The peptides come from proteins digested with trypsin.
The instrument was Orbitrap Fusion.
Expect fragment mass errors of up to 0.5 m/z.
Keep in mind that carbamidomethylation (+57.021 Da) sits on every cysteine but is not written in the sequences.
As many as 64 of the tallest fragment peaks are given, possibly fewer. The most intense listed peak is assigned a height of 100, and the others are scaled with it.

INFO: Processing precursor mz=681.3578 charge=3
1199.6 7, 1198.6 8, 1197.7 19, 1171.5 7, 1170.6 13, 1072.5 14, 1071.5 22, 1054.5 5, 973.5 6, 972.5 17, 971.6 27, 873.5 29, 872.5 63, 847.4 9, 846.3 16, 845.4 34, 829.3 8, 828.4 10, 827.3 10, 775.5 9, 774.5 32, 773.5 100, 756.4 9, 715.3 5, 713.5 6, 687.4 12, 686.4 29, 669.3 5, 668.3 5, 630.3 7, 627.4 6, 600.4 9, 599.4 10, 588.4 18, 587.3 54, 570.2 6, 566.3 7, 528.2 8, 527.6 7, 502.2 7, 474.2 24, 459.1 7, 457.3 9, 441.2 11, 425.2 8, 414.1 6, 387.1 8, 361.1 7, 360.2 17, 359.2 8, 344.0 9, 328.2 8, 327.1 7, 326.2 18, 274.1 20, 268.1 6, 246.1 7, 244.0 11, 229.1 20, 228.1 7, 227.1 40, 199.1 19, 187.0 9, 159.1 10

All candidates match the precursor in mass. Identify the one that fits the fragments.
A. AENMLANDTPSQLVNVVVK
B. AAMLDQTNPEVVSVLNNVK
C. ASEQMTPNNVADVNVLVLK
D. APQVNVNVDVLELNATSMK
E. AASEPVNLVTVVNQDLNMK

B; AAMLDQTNPEVVSVLNNVK. Tally of matched b and y ions: 2 for A, 19 for B, 4 for C, 2 for D and 3 for E.

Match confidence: 99%
Fragment assignments: y7 (773.5); y8 (872.5); y5 (587.3); b8 (845.4); y7+i (774.5); y6 (686.4); y8+i (873.5); y9 (971.6); y4 (474.2); b10 (1071.5); b3 (274.1); y11 (1197.7); y5+i (588.4); y3 (360.2); y9+i (972.5); b8+i (846.3); b10+i (1072.5); b11 (1170.6); y6+i (687.4); y15^2 or b8-NH3 (828.4); y11^2 (599.4); b8-H2O (827.3); y4-NH3 (457.3); y7-NH3 (756.4); b4 (387.1); y11+i (1198.6); a4 (359.2); b6 (630.3); b5 (502.2); b11+i (1171.5); y5-NH3 (570.2); b10-NH3 (1054.5)